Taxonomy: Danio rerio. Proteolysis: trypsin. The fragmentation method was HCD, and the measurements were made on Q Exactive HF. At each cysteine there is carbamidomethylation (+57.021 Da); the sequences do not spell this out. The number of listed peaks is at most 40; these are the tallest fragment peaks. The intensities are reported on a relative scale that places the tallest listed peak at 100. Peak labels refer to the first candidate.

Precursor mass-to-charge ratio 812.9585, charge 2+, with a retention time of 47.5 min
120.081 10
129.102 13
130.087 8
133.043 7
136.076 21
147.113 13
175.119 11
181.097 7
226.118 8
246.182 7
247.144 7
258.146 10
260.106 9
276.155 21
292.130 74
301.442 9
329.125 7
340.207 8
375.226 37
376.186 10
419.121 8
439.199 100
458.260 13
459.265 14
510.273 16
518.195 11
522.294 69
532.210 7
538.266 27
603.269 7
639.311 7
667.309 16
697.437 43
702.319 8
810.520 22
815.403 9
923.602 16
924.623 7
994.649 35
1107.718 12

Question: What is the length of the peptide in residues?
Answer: Number of residues: 14.

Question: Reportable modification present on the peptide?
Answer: Negative.

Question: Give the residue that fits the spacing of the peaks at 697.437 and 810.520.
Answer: The step is 113.083; leucine or isoleucine (L/I) has residue mass 113.084 and matches it.

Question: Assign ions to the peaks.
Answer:
mz,ion
175.12,y1 +R
697.44,y6
810.52,y7 +I
923.60,y8 +I
994.65,y9 +A
1107.72,y10 +I
260.11,b2 +VC
518.20,b4 +EE
702.32,b6 +IA
815.40,b7 +I
419.12,CEE internal
532.21,CEEI internal
133.04,immonium C(cam)

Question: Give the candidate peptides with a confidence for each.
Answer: VCEEIAIIPSKPLR
Confidence in the match: 99%

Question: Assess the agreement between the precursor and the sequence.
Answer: The calculated m/z is 812.9582, so the error is +0.4 ppm.